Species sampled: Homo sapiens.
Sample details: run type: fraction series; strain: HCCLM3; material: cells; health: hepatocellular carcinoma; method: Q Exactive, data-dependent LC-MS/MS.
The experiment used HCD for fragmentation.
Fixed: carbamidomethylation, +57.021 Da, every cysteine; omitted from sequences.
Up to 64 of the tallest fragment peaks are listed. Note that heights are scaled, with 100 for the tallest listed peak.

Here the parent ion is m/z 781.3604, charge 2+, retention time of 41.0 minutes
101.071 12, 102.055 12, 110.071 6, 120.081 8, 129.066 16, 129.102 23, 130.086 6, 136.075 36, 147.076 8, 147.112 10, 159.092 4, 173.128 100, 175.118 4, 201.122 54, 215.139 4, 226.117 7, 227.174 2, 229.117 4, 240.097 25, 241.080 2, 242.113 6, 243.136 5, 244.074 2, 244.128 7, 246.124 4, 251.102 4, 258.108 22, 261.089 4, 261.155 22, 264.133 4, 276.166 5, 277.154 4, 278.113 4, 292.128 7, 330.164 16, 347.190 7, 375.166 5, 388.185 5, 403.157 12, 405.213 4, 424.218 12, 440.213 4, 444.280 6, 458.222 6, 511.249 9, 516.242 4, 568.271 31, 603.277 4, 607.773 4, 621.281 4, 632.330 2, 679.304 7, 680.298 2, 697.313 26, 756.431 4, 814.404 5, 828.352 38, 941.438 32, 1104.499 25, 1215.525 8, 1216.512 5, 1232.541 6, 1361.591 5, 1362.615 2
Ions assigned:
  147.112 y1 +K
  261.155 y2 +N
  424.218 y3 +Y
  511.249 y4 +S
  568.271 y5 +G
  697.313 y6 +E
  828.352 y7 +M
  941.438 y8 +L
  1104.499 y9 +Y
  1361.591 y11 +EQ
  201.122 b2 +SL
  330.164 b3 +E
  458.222 b4 +Q
  621.281 b5 +Y
  129.102 y1-H2O
  130.086 y1-NH3
  244.128 y2-NH3
  679.304 y6-H2O
  1215.525 y10-NH3
  607.773 y10-H2O++
  440.213 b4-H2O
  603.277 b5-H2O
  173.128 a2
  240.097 int EQ-H2O
  251.102 int SY
  258.108 int EQ
  261.089 int ME
  264.133 int QY-CO
  277.154 int YL
  278.113 int YN
  292.128 int QY
  405.213 int QYL
  101.071 Q immonium
  102.055 E immonium
  136.075 Y immonium
Hits:
#1 SLEQYLMEGSYNK 0.99
Modified residues: none
Elemental formula: C68H104N16O24S
Protein's organism: Homo sapiens
Neutral mass: 1560.706 Da